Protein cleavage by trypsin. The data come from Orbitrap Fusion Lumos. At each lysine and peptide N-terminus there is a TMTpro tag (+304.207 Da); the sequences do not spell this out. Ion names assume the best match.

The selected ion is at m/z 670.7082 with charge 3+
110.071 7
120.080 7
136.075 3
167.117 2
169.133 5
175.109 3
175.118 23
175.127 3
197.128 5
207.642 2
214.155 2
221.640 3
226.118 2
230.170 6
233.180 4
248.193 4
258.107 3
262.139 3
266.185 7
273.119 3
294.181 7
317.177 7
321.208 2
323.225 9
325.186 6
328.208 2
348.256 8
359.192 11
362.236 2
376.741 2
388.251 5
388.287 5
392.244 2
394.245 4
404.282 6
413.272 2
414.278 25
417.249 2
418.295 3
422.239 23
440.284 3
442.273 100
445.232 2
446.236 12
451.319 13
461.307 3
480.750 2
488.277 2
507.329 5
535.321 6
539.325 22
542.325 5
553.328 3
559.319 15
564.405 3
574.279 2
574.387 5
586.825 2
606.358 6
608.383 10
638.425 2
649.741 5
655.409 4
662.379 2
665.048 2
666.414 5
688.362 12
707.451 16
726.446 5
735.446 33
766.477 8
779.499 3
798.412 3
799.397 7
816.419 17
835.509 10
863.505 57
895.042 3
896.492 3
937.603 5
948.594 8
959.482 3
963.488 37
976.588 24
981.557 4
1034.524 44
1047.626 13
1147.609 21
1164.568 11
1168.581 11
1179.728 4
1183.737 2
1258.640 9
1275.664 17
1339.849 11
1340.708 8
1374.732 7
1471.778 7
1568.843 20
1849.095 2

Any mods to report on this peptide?
No modifications to list.

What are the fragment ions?
y1: 175.118
y4: 446.236
y5: 559.319
y6: 688.362
y7: 816.419
y8: 963.488
y9: 1034.524
y10: 1147.609
y11: 1275.664
y12: 1374.732
y13: 1471.778
y14: 1568.843
b1: 442.273
b1(2+): 221.640
b2: 539.325
b4: 735.446
b5: 863.505
b6: 976.588
b7: 1047.626
y2-17: 273.119
y7-18: 798.412
y7-17: 799.397
y11-17: 1258.640
a1: 414.278
a3: 608.383
a4: 707.451
a5: 835.509
a6: 948.594
int. PV-28: 169.133
int. PV: 197.128
int. QE: 258.107
int. PPV: 294.181
int. PVQ: 325.186
int. PPVQ: 422.239
int. PPVQL: 535.321
int. PPVQLA: 606.358
immonium H: 110.071
immonium F: 120.080

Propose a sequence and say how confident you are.
HPPVQLAFQEIGVDR
Match probability: 99%

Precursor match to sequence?
The expected m/z is 670.7079, making the error +0.4 ppm.

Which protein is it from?
Retinoic acid receptor responder protein 2 (Rarres2, Q9DD06), residues 42 to 56.

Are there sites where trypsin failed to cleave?
No missed sites.